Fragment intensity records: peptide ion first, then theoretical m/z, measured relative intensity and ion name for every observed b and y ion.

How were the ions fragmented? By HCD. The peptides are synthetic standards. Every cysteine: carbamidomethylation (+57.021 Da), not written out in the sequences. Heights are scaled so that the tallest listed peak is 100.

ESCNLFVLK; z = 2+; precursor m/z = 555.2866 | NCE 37
147.1128 ... 88 (y1)
217.0819 ... 6 (b2)
260.1969 ... 100 (y2)
310.2125 ... 1 (y5^2)
359.2653 ... 49 (y3)
377.1125 ... 1 (b3)
490.7653 ... 1 (y8^2)
491.1555 ... 1 (b4)
506.3337 ... 51 (y4)
604.2396 ... 3 (b5)
619.4178 ... 22 (y5)
733.4607 ... 25 (y6)
751.3079 ... 1 (b6)
893.4913 ... 10 (y7)
980.5234 ... 4 (y8)

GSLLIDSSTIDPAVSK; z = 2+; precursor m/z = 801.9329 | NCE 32
145.0608 ... 1 (b2)
147.1128 ... 3 (y1)
234.1448 ... 17 (y2)
258.1448 ... 51 (b3)
333.2133 ... 8 (y3)
371.2289 ... 40 (b4)
404.2504 ... 2 (y4)
484.3130 ... 5 (b5)
501.3031 ... 100 (y5)
616.3301 ... 18 (y6)
686.3719 ... 1 (b7)
729.4141 ... 7 (y7)
830.4618 ... 10 (y8)
917.4938 ... 12 (y9)
987.5357 ... 1 (b10)
1004.5259 ... 19 (y10)
1102.5626 ... 2 (b11)
1119.5529 ... 48 (y11)
1232.6368 ... 25 (y12)
1270.6525 ... 1 (b13)
1345.7209 ... 4 (y13)
1369.7209 ... 1 (b14)

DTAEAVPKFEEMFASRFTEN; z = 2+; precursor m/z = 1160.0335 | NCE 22
417.1616 ... 9 (b4)
488.1987 ... 56 (b5)
587.2672 ... 72 (b6)
824.3897 ... 9 (y7)
866.9036 ... 100 (y14^2)
905.4274 ... 17 (b16^2)
916.4378 ... 24 (y15^2)
951.9564 ... 30 (y16^2)
959.4833 ... 12 (b9)
1016.4777 ... 10 (y17^2)
1029.4855 ... 11 (b18^2)
1051.9962 ... 7 (y18^2)
1088.5259 ... 10 (b10)
1094.0068 ... 53 (b19^2)
1102.5200 ... 70 (y19^2)

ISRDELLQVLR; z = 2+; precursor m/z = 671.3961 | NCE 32
175.1190 ... 100 (y1)
201.1234 ... 8 (b2)
288.2030 ... 12 (y2)
357.2245 ... 18 (b3)
357.6927 ... 1 (b6^2)
371.2527 ... 2 (y6^2)
387.2714 ... 11 (y3)
414.2347 ... 3 (b7^2)
472.2514 ... 26 (b4)
478.2640 ... 18 (b8^2)
515.3300 ... 19 (y4)
527.7982 ... 7 (b9^2)
571.3380 ... 14 (y9^2)
601.2940 ... 22 (b5)
614.8541 ... 15 (y10^2)
628.4141 ... 27 (y5)
714.3781 ... 18 (b6)
741.4981 ... 32 (y6)
827.4622 ... 22 (b7)
870.5407 ... 25 (y7)
955.5208 ... 33 (b8)
985.5677 ... 34 (y8)
1054.5891 ... 23 (b9)
1167.6732 ... 25 (b10)

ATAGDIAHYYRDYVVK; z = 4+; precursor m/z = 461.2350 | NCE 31
147.1128 ... 65 (y1)
173.0921 ... 64 (b2)
173.1284 ... 25 (y3^2)
246.1812 ... 36 (y2)
345.2496 ... 5 (y3)
369.1941 ... 2 (y8^3)
390.2242 ... 2 (y6^2)
414.8804 ... 12 (y9^3)
438.5594 ... 5 (y10^3)
471.7558 ... 6 (y7^2)
476.2541 ... 22 (y11^3)
508.3130 ... 13 (y4)
514.5964 ... 11 (y12^3)
533.6036 ... 52 (y13^3)
553.2875 ... 17 (y8^2)
557.2826 ... 42 (y14^3)
621.8170 ... 72 (y9^2)
623.3399 ... 6 (y5)
657.3355 ... 100 (y10^2)
713.8775 ... 39 (y11^2)
771.3910 ... 35 (y12^2)
779.4410 ... 3 (y6)
799.9017 ... 85 (y13^2)
835.4203 ... 9 (y14^2)
942.5043 ... 9 (y7)
1105.5676 ... 19 (y8)
1242.6266 ... 5 (y9)

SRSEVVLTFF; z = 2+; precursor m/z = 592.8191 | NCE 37
166.0863 ... 41 (y1)
244.1404 ... 4 (b2)
280.1454 ... 2 (b5^2)
313.1547 ... 35 (y2)
329.6796 ... 2 (b6^2)
436.7455 ... 4 (b8^2)
460.2150 ... 20 (b4)
559.2834 ... 52 (b5)
658.3519 ... 92 (b6)
771.4359 ... 56 (b7)
854.4658 ... 100 (y7)
872.4836 ... 46 (b8)
1019.5520 ... 10 (b9)

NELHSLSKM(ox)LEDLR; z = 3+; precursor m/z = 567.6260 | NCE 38
175.1190 ... 28 (y1)
244.0928 ... 24 (b2)
288.2030 ... 100 (y2)
357.1768 ... 7 (b3)
403.2299 ... 11 (y3)
460.7471 ... 2 (y7^2)
494.2358 ... 6 (b4)
504.2632 ... 3 (y8^2)
532.2725 ... 19 (y4)
560.8052 ... 1 (y9^2)
581.2678 ... 6 (b5)
604.3212 ... 5 (y10^2)
645.3566 ... 30 (y5)
672.8506 ... 4 (y11^2)
694.3519 ... 4 (b6)
729.3927 ... 11 (y12^2)
781.3839 ... 3 (b7)
792.3920 ... 7 (y6)
909.4789 ... 3 (b8)
920.4870 ... 2 (y7)
1007.5190 ... 3 (y8)
1120.6030 ... 1 (y9)
1207.6351 ... 2 (y10)

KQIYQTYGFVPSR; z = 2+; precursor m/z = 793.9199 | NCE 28
175.1190 ... 10 (y1)
257.1608 ... 23 (b2)
262.1510 ... 3 (y2)
359.2037 ... 100 (y3)
370.2449 ... 48 (b3)
458.2722 ... 23 (y4)
533.3082 ... 20 (b4)
605.3406 ... 8 (y5)
609.3011 ... 1 (y10^2)
661.3668 ... 12 (b5)
662.3621 ... 42 (y6)
729.8724 ... 9 (y12^2)
762.4145 ... 10 (b6)
825.4254 ... 41 (y7)
925.4778 ... 7 (b7)
926.4730 ... 51 (y8)
982.4993 ... 3 (b8)
1054.5316 ... 44 (y9)
1129.5676 ... 7 (b9)
1217.5950 ... 66 (y10)
1228.6361 ... 18 (b10)
1330.6790 ... 39 (y11)
1458.7375 ... 3 (y12)

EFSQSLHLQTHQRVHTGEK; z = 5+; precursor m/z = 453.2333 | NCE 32
147.1128 ... 38 (y1)
276.1554 ... 6 (y2)
276.1559 ... 6 (y7^3)
333.1768 ... 15 (y3)
364.5284 ... 6 (y9^3)
398.2109 ... 4 (y10^3)
413.7301 ... 6 (y7^2)
434.2245 ... 19 (y4)
477.7594 ... 20 (y8^2)
478.5918 ... 14 (y12^3)
524.2781 ... 100 (y13^3)
546.2889 ... 22 (y9^2)
561.9728 ... 17 (y14^3)
571.2834 ... 8 (y5)
590.9835 ... 49 (y15^3)
596.8127 ... 26 (y10^2)
660.8420 ... 36 (y11^2)
662.6803 ... 7 (y17^3)
663.0013 ... 8 (b17^3)
670.3519 ... 5 (y6)
717.3840 ... 45 (y12^2)
785.9135 ... 24 (y13^2)

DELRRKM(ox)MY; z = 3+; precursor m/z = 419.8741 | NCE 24
182.0812 ... 54 (y1)
245.0768 ... 7 (b2)
313.1216 ... 4 (y2)
335.6852 ... 1 (b5^2)
399.7327 ... 10 (b6^2)
460.1570 ... 2 (y3)
473.2504 ... 15 (b7^2)
507.2728 ... 37 (y7^2)
538.7706 ... 100 (b8^2)
571.7941 ... 4 (y8^2)